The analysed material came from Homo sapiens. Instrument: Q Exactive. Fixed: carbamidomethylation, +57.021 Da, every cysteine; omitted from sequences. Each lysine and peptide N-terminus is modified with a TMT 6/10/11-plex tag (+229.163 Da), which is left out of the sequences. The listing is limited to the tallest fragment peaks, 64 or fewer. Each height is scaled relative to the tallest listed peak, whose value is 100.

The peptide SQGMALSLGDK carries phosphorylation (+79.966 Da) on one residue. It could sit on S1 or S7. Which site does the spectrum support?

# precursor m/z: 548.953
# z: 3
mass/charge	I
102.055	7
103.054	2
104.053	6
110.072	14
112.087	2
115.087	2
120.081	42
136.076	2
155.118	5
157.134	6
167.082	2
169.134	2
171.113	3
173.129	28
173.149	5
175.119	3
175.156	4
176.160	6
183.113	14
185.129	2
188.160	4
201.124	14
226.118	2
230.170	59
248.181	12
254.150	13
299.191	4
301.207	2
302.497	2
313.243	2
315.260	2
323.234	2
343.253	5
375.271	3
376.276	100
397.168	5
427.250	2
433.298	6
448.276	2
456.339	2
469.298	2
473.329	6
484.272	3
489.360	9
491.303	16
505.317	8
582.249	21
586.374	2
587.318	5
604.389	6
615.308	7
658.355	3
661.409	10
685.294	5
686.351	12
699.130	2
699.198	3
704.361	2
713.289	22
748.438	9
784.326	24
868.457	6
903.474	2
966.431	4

Fits S1, not S7: b3 at 582.249, b4 at 713.289 and b5 at 784.326. Answer: S1 (S[Phospho]QGMALSLGDK).

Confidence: 98%
Identified fragments:
m/z 104.053: imm. M
m/z 157.134: internal AL-CO
m/z 171.113: internal LG
m/z 173.129: internal LS-CO
m/z 183.113: internal LS-H2O
m/z 185.129: internal AL
m/z 201.124: internal LS
m/z 230.170: cleaved tag
m/z 376.276: y1
m/z 397.168: b1
m/z 427.250: b2-H3PO4
m/z 484.272: b3-H3PO4
m/z 491.303: y2
m/z 582.249: b3
m/z 615.308: b4-H3PO4
m/z 661.409: y4
m/z 685.294: a4
m/z 686.351: b5-H3PO4
m/z 713.289: b4
m/z 748.438: y5
m/z 784.326: b5
m/z 966.431: b7-H2O